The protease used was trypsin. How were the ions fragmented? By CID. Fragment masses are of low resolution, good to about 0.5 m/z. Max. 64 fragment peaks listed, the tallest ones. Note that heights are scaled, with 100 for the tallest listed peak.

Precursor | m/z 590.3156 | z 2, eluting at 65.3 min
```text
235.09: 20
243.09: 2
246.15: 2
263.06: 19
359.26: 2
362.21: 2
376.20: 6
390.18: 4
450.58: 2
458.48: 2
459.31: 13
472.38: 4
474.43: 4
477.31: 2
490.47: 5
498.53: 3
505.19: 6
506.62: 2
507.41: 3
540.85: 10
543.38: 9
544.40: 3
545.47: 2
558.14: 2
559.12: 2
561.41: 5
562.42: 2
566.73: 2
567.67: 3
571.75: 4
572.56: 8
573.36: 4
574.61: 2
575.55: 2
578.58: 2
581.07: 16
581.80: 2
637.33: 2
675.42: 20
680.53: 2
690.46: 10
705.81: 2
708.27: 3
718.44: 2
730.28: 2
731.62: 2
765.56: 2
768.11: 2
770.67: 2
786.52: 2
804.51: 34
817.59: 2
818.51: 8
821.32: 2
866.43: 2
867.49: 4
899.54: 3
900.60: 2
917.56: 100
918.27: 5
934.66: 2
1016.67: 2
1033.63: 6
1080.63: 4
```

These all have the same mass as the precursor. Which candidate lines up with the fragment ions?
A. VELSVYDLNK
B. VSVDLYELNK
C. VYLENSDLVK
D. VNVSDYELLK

VYLENSDLVK (C). For the b and y ions, the match counts are 4 for A, 4 for B, 16 for C and 4 for D.

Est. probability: 0.99
Matched peaks:
a2	235.09
b2	263.06
b3	376.20
y8++	459.31
y4	474.43
b4	505.19
y9++	540.85
y5-H2O	543.38
y5	561.41
y5 13C	562.42
y6	675.42
y7	804.51
y8-H2O	899.54
y8	917.56
b9	1033.63
y9	1080.63